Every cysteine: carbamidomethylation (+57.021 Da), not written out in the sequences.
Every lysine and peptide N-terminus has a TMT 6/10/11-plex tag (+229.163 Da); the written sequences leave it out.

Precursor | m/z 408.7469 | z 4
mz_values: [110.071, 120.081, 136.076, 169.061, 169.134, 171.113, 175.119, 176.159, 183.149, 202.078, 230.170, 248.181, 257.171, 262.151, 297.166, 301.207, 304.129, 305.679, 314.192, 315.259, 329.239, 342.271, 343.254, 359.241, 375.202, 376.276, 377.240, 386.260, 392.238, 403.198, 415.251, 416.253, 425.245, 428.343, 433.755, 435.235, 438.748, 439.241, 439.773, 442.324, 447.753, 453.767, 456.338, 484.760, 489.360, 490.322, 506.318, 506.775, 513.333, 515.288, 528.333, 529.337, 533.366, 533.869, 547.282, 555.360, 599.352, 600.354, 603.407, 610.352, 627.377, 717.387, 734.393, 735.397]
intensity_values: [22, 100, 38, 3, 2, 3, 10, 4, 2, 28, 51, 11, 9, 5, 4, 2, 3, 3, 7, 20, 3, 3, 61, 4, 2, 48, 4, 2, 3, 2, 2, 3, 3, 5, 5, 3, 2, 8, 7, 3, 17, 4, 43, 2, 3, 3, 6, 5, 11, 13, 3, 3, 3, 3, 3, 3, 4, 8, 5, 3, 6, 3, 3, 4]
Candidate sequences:
1. ILFYT[Dehydrated]GVNHK: very likely, 90%
Calculated monoisotopic mass: 1630.9601 Da; Mass error: -1.0 ppm; Bonds covered: 8 of 9; Order taken from the database: G6-V7
Annotation:
Imm-F	120.081
b1	343.254
tag ion	230.170
y1	376.276
b2	456.338
Imm-Y	136.076
Imm-H	110.071
a1	315.259
y7^2	515.288
y2	513.333
y2^2	257.171
y3^2	314.192
y3	627.377
b3	603.407
y6^2	433.755
a2	428.343
y7-NH3^2	506.775
y6-NH3^2	425.245
y3-NH3^2	305.679
int YT[Dehydrated]G	304.129
y5^2	392.238
y3-NH3	610.352
int YT[Dehydrated]GV	403.198

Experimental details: The sample was taken from Chryseobacterium sp. P567. Experimental condition: strain: WX1; material: cells; time: 24 h; medium: doxycycline degradation medium. Digested with trypsin. Precursors were fragmented using HCD; instrument: Orbitrap Exploris 480.